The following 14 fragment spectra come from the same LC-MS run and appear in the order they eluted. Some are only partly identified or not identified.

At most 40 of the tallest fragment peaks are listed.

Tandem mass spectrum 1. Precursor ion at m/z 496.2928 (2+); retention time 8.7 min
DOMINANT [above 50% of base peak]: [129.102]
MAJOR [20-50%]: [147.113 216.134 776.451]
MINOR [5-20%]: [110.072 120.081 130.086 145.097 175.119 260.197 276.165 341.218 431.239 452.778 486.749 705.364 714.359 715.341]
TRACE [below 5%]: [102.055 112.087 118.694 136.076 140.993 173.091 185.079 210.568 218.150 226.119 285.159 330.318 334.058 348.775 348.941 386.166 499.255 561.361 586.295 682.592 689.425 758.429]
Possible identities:
* SKSQSTIIK [secure]
Assigned peaks:
129.102,y1-H2O
130.086,y1-NH3
147.113,y1
216.134,b2
260.197,y2
285.159,b3-H2O
452.778,y8²⁺
561.361,y5
689.425,y6
776.451,y7

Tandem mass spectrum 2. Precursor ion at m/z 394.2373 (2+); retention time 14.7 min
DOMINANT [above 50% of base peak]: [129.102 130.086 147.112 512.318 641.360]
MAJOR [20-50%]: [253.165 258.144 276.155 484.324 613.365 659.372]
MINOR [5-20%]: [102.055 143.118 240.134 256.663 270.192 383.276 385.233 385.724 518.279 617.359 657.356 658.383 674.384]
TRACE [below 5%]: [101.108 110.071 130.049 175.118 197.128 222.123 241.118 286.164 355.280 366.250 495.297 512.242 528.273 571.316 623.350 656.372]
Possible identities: no confident match

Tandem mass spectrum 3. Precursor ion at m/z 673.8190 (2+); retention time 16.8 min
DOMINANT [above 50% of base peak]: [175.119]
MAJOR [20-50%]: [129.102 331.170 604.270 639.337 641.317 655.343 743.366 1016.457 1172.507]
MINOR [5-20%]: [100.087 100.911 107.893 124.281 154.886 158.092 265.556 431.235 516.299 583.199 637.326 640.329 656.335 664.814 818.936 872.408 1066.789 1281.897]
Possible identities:
* SSRPLSDEANDR [probable]
Assigned peaks:
158.092,y1-NH3
175.119,y1
331.170,b3
604.270,y5
664.814,precursor-H2O²⁺
743.366,b7
872.408,b8
1016.457,y9
1172.507,b11

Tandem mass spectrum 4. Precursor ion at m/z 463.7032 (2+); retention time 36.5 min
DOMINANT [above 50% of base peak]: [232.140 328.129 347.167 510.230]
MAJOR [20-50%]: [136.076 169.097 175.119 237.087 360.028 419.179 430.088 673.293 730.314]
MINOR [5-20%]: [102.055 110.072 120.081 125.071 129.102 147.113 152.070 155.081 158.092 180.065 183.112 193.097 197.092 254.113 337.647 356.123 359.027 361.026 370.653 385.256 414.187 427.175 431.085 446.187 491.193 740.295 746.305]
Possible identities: none found

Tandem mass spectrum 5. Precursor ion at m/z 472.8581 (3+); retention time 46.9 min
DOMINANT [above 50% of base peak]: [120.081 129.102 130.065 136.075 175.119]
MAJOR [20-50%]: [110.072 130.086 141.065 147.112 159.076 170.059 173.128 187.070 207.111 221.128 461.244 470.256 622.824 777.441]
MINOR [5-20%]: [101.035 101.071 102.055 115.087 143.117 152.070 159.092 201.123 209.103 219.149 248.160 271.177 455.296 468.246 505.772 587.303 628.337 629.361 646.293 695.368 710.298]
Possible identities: no confident match

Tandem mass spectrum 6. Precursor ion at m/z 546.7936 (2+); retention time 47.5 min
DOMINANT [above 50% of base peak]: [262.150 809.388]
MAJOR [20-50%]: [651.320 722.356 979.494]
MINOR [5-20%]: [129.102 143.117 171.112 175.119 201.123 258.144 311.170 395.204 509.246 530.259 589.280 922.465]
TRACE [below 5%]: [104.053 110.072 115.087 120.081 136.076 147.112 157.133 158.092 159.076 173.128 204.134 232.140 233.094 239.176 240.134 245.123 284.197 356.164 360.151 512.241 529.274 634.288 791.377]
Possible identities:
* LGSAGYLAQGR [favoured]
Assigned peaks:
136.076,immonium Y
143.117,a2
158.092,y1-NH3
171.112,b2
175.119,y1
232.140,y2
240.134,b3-H2O
258.144,b3
311.170,b4-H2O
922.465,y9
979.494,y10

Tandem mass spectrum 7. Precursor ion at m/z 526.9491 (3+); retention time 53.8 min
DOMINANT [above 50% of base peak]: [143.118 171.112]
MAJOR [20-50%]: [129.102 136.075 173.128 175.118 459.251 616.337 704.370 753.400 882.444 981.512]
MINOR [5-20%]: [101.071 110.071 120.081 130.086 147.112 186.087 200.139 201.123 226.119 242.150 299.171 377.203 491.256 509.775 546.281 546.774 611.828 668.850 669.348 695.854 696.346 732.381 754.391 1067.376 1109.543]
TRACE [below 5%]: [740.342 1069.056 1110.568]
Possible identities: no confident match

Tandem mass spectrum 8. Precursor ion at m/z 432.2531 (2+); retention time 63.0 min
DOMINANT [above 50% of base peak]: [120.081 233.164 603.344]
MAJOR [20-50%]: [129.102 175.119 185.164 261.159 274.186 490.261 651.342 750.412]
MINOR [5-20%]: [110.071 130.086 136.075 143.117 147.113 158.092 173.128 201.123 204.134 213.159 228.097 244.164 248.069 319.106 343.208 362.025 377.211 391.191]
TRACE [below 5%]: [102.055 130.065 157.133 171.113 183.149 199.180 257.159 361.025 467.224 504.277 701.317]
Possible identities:
* LFLSEVR [uncertain]
* LFLESVR [outside chance]
Assigned peaks (first sequence):
102.055,immonium E
120.081,immonium F
158.092,y1-NH3
173.128,internal-LS-CO
175.119,y1
201.123,internal-LS
233.164,a2
257.159,y2-NH3
261.159,b2
274.186,y2
490.261,y4
603.344,y5
750.412,y6

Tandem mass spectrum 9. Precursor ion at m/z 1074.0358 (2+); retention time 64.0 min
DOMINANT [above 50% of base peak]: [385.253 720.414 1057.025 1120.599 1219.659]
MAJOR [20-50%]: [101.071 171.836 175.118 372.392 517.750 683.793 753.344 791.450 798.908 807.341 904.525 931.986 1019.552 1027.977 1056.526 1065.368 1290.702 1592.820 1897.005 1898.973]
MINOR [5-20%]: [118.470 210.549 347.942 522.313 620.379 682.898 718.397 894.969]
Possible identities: no confident match

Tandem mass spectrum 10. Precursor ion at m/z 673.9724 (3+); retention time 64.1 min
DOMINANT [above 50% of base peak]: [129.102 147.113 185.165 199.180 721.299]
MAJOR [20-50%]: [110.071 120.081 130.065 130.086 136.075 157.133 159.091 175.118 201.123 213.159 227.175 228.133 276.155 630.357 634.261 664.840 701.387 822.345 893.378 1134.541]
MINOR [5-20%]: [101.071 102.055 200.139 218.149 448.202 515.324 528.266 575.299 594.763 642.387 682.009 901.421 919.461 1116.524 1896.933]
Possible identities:
* ILTMHDTWEATSADGDEK [probable]
Assigned peaks:
102.055,immonium E
110.071,immonium H
129.102,y1-H2O
130.086,y1-NH3
147.113,y1
159.091,immonium W
199.180,a2
227.175,b2
276.155,y2
448.202,y4
634.261,y6
721.299,y7
822.345,y8
893.378,y9

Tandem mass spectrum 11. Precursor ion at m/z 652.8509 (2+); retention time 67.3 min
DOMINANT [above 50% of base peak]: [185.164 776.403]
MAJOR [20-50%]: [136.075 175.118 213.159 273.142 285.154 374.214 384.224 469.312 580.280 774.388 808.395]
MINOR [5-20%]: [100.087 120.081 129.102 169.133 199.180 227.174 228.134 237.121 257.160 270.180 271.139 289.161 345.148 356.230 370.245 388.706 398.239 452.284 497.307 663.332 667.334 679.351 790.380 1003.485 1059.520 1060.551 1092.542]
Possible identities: no confident match

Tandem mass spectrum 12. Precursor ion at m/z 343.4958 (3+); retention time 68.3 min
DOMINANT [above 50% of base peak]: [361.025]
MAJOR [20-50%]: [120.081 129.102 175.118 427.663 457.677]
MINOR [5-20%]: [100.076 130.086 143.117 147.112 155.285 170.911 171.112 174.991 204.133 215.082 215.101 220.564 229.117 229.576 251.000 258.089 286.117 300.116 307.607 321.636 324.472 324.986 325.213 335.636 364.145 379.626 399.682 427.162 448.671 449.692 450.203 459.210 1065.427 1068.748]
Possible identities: unidentified

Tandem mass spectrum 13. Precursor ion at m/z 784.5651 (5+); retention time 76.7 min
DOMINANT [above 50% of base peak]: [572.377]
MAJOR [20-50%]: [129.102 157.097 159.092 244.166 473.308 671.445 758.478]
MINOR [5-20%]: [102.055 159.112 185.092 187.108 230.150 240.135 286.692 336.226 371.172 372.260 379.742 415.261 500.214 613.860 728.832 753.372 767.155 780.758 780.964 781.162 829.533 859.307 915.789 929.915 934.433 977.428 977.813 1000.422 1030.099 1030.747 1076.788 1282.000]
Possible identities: unidentified

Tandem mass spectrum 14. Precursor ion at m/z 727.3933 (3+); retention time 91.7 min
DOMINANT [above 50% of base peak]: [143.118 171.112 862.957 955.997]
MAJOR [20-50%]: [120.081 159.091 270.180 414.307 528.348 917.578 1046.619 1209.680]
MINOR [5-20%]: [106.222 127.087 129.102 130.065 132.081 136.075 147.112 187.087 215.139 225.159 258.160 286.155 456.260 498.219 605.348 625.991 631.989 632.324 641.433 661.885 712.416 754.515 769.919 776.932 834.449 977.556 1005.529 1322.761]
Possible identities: unassigned

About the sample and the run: The sample derives from Marchantia polymorpha. Recorded for this sample: run type: fraction series; material: thallus with rhizoids; pooled conditions: Tak-1, Tak-2, Mpfer-1, Mpmri-1; extract: strong cation exchange fractionation; fraction: SCX fraction 8. The digest was prepared with trypsin. These are HCD spectra acquired on Q Exactive Plus.